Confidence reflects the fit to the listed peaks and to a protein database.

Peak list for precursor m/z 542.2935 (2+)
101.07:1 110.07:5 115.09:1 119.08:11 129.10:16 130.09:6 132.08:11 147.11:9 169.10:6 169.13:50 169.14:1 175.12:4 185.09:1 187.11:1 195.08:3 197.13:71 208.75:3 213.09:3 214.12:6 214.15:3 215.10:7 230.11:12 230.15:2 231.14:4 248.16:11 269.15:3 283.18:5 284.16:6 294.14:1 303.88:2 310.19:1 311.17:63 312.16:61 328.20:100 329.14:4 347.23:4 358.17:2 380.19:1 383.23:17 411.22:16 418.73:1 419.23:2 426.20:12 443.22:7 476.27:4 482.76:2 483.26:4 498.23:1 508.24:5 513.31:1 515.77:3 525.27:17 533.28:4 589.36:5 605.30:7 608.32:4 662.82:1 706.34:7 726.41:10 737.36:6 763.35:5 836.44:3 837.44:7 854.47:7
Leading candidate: TQQHLEVTK
Confidence in the match: 99%
Modified residues: none; Calculated monoisotopic mass: 1082.5720 Da; Error: +0.4 ppm; Explained intensity: 19%; Source protein: RUN and FYVE domain-containing protein 2 (RUFY2, Q8WXA3); Organism: Homo sapiens; Precursor neutral mass: 1082.572 Da; Stretches of unproven order: T1-Q2
Peak annotations:
101.07 1 imm. Q
110.07 5 imm. H
115.09 1 unassigned
119.08 11 unassigned
129.10 16 y1-H2O
130.09 6 y1-NH3
132.08 11 unassigned
147.11 9 y1
169.10 6 unassigned
169.13 50 unassigned
169.14 1 unassigned
175.12 4 unassigned
185.09 1 unassigned
187.11 1 unassigned
195.08 3 unassigned
197.13 71 unassigned
208.75 3 unassigned
213.09 3 b2-NH3
214.12 6 unassigned
214.15 3 unassigned
215.10 7 unassigned
230.11 12 b2
230.15 2 y2-H2O
231.14 4 unassigned
248.16 11 y2
269.15 3 unassigned
283.18 5 unassigned
284.16 6 unassigned
294.14 1 unassigned
303.88 2 unassigned
310.19 1 unassigned
311.17 63 unassigned
312.16 61 unassigned
328.20 100 unassigned
329.14 4 unassigned
347.23 4 y3
358.17 2 b3
380.19 1 unassigned
383.23 17 unassigned
411.22 16 unassigned
418.73 1 y7-H2O^2
419.23 2 y7-NH3^2
426.20 12 unassigned
443.22 7 unassigned
476.27 4 y4
482.76 2 y8-H2O^2
483.26 4 y8-NH3^2
498.23 1 unassigned
508.24 5 unassigned
513.31 1 unassigned
515.77 3 unassigned
525.27 17 unassigned
533.28 4 precursor-H2O^2
589.36 5 y5
605.30 7 unassigned
608.32 4 b5
662.82 1 unassigned
706.34 7 unassigned
726.41 10 y6
737.36 6 b6
763.35 5 unassigned
836.44 3 unassigned
837.44 7 y7-NH3
854.47 7 y7

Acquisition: organism=Homo sapiens. The proteins were cleaved with trypsin. Instrument: Q Exactive; fragmentation: HCD.